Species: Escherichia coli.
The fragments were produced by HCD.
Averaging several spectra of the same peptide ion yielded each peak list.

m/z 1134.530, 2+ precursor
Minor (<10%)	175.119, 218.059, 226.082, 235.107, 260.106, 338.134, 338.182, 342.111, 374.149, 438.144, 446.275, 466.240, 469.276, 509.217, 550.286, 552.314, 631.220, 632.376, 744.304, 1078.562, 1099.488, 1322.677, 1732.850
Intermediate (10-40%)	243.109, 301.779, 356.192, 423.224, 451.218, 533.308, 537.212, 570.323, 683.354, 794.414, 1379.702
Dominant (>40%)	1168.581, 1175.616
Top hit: ALSSDDGDQGFPGNLGATVQYR, very likely
Elemental formula: C96H146N28O36
Theoretical neutral mass: 2267.0455 Da
Intensity explained: 29%
Bonds covered: 8 of 21
From protein: Aldose 1-epimerase (galM, P0A9C3)
Location: 128-149
Species: Escherichia coli
Order not fixed by the main ion series: A1-Q9, G13-L15, G16-V19
Assignments: 175.119 = y1+; 338.182 = y2+; 356.192 = internal-NLGA; 466.240 = y3+; 794.414 = y7+; 1078.562 = y10+; 1175.616 = y11+; 1322.677 = y12+; 1379.702 = y13+